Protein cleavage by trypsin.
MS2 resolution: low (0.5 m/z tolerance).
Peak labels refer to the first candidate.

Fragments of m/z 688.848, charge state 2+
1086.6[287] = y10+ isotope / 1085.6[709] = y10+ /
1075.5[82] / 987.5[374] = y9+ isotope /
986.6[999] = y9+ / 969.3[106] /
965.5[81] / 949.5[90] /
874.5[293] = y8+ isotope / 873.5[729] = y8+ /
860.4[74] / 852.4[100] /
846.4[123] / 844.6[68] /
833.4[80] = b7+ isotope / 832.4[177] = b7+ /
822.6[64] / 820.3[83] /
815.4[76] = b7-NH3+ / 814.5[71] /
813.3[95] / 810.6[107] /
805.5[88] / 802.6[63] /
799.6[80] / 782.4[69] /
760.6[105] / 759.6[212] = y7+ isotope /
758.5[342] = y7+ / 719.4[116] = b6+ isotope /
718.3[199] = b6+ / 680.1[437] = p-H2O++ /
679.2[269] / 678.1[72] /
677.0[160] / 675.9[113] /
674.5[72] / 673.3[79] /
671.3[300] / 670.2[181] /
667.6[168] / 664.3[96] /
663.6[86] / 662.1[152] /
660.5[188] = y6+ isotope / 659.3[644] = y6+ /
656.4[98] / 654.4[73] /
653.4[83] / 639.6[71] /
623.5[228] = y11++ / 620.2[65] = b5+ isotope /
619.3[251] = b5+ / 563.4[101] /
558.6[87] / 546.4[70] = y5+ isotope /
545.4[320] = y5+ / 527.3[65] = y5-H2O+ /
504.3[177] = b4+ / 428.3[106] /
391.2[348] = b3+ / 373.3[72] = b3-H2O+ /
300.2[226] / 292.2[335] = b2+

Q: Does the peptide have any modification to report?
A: Yes: carbamidomethylation on C2.

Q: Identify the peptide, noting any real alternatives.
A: MC(cam)VLDVNPTSLK [confident]

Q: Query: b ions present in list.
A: b2, b3, b4, b5, b6 and b7.